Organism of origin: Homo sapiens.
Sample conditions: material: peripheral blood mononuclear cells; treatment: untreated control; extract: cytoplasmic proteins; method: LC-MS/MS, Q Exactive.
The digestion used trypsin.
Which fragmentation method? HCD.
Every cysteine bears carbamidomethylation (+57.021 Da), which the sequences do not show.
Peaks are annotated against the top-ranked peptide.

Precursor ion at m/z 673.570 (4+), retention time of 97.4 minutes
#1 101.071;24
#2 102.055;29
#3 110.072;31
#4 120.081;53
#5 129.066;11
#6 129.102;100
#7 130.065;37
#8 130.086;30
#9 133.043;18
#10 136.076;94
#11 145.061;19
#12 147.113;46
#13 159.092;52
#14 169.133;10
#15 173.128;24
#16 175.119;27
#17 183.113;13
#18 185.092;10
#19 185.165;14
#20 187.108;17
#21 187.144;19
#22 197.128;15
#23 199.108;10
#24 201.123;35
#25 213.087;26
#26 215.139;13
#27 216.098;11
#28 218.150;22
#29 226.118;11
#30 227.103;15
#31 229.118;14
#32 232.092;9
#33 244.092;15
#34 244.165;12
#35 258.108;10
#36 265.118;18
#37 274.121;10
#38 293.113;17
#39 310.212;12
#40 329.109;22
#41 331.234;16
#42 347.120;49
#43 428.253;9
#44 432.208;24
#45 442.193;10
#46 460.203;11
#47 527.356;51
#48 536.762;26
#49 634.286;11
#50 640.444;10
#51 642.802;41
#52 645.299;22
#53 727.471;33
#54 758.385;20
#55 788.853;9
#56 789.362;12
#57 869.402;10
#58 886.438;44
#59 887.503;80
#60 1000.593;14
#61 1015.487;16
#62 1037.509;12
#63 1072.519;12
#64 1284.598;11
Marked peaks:
- Imm-Q, 101.071
- Imm-E, 102.055
- y(1)-H2O, 129.102
- y(1)-NH3, 130.086
- Imm-C(cam), 133.043
- Imm-Y, 136.076
- y(1), 147.113
- Imm-W, 159.092
- y(9)^2, 536.762
- y(11)-NH3^2, 634.286
- y(11)^2, 642.802
- b(5), 645.299
- b(6), 758.385
- y(13)^2, 788.853
- y(13)^2 13C, 789.362
- b(7), 886.438
- b(8), 1015.487
- y(9), 1072.519
- y(11), 1284.598
Best match: KLNECLQEVYEPDWPGRDEANK isolated at M+1
Reliability: 0.90
Mods: only the fixed ones
Molecular formula: C116H176N32O40S
Theoretical neutral mass: 2689.2442 Da
Taxon: Homo sapiens